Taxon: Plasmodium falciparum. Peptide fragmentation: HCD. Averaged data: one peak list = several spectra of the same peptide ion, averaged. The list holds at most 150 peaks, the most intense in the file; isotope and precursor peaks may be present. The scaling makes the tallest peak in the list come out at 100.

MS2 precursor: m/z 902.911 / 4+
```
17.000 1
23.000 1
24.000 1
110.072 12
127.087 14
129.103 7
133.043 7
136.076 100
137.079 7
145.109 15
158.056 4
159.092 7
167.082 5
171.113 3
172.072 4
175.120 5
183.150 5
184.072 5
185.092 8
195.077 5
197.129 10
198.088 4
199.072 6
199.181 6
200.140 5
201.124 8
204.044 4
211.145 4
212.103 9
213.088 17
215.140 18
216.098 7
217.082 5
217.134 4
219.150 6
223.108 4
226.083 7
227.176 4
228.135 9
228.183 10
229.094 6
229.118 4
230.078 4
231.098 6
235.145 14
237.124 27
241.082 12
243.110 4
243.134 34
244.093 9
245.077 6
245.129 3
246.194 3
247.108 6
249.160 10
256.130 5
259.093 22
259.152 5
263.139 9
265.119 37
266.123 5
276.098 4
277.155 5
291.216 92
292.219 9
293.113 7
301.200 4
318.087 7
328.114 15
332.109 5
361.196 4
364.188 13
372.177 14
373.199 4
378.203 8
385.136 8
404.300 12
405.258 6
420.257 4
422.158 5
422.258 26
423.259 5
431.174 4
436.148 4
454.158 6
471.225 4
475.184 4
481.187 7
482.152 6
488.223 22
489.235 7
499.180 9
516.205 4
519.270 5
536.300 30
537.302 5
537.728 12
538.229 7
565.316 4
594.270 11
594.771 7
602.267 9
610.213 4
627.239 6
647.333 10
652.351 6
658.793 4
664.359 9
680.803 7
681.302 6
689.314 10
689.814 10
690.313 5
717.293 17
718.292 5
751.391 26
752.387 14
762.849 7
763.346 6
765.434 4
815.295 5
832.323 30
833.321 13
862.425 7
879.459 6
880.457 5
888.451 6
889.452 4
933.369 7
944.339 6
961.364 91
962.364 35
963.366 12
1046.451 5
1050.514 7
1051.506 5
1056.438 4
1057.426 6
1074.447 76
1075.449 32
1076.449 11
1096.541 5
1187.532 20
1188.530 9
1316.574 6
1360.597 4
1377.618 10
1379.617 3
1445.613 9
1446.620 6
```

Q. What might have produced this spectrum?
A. (itraq4)-NNDNDDEIIEEYITYVFPDDGNQSQNMK(itraq4)
Conf.: 99%

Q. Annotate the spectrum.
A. y1 at 291.216, y2 at 422.258, y3 at 536.300, y4 at 664.359, y5 at 751.391, y8 at 1050.514, y11 at 1377.618, y11(2+) at 689.314, y12(2+) at 762.849, b1 at 259.152, b2 at 373.199, b3 at 488.223, b4 at 602.267, b5 at 717.293, b6 at 832.323, b7 at 961.364, b8 at 1074.447, b9 at 1187.532, b10 at 1316.574, b11 at 1445.613, y3-NH3 at 519.270, y4-NH3 at 647.333, y6-NH3 at 862.425, y11-NH3 at 1360.597, y11-NH3(2+) at 680.803, b6-NH3 at 815.295, b7-NH3 at 944.339, b8-H2O at 1056.438, b8-NH3 at 1057.426, a7 at 933.369, a8 at 1046.451, int. GN at 172.072, int. PD-CO at 185.092, int. IT-H2O at 197.129, int. QS-H2O at 198.088, int. II-CO at 199.181, int. PD at 213.088, int. IT at 215.140, int. QS at 216.098, int. DE-CO at 217.082, int. FP-CO at 217.134, int. II at 227.176, int. ND at 230.078, int. EE-CO at 231.098, int. YV-CO at 235.145, int. TY-CO at 237.124, int. EE-H2O at 241.082, int. NQ at 243.110, int. EI at 243.134, int. DE at 245.077, int. FP at 245.129, int. TY-H2O at 247.108, int. YI-CO at 249.160, int. EE at 259.093, int. YV at 263.139, int. TY at 265.119, int. YI at 277.155, int. EY at 293.113, int. PDD at 328.114, int. TYV at 364.188, int. IEE at 372.177, int. YIT at 378.203, int. PDDG at 385.136, int. EEY at 422.158, int. FPDD at 475.184, int. PDDGN at 499.180, int. PDDGNQ at 627.239, imm Y at 136.076, cleaved tag at 145.109, imm Y+i at 137.079, int. TY+i at 266.123, y1+i at 292.219, y2+i at 423.259, b3+i at 489.235, y3+i at 537.302, y11-NH3(2+)+i at 681.302, y11(2+)+i at 689.814, y11(2+)+2i at 690.313, b5+i at 718.292, y5+i at 752.387, y12(2+)+i at 763.346, b6+i at 833.321, b7+i at 962.364, b7+2i at 963.366, y8+i at 1051.506, b8+i at 1075.449, b8+2i at 1076.449, b9+i at 1188.530, b11+i at 1446.620

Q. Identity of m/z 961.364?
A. m/z 961.364 corresponds to b7, i.e. the first 7 residues (NNDNDDE), charge 1+.